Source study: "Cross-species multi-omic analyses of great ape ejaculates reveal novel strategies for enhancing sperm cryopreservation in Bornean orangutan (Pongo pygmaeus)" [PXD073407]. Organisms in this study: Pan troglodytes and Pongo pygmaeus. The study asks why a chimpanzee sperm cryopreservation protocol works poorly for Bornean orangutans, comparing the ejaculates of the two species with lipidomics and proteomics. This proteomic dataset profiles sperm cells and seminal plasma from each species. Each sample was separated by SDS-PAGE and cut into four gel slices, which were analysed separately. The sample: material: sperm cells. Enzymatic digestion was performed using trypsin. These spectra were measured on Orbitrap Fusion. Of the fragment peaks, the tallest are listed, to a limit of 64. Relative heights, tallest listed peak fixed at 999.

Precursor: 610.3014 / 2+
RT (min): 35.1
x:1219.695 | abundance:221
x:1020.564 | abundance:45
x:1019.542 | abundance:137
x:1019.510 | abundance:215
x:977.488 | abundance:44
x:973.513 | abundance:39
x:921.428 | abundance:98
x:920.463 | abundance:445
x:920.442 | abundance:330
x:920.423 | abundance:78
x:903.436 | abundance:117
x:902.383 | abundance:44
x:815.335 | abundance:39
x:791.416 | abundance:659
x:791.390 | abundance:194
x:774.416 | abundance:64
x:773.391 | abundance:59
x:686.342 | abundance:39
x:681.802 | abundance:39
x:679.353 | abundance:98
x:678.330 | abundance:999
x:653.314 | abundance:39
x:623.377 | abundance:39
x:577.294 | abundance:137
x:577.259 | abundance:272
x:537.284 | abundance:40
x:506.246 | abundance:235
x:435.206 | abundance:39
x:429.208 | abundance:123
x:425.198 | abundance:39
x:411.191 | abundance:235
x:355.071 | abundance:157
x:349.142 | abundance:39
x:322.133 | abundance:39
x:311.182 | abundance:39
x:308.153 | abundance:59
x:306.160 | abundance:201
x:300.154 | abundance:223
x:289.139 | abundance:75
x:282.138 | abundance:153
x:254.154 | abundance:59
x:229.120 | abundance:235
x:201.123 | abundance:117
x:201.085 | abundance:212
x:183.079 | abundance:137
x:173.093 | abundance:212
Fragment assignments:
y2: 306.160
y3: 435.206
y4: 506.246
y5^2: 289.139
y6: 678.330
y7: 791.416
y8: 920.442
y9: 1019.510
b2: 201.085
b3: 300.154
y7-H2O: 773.391
y8-NH3: 903.436
b2-H2O: 183.079
b4-H2O: 411.191
a2: 173.093
internal VE-CO: 201.123
internal VE: 229.120
ID: EAVELTAAEMR
Estimated probability: 0.99
Molecular formula: C50H86N14O19S
Intensity explained: 60%
Cleavages seen: 8 of 10
Measured neutral mass: 1218.588 Da
Specificity: one end was not made by the enzyme
Order taken from the database: E1-A2, M10-R11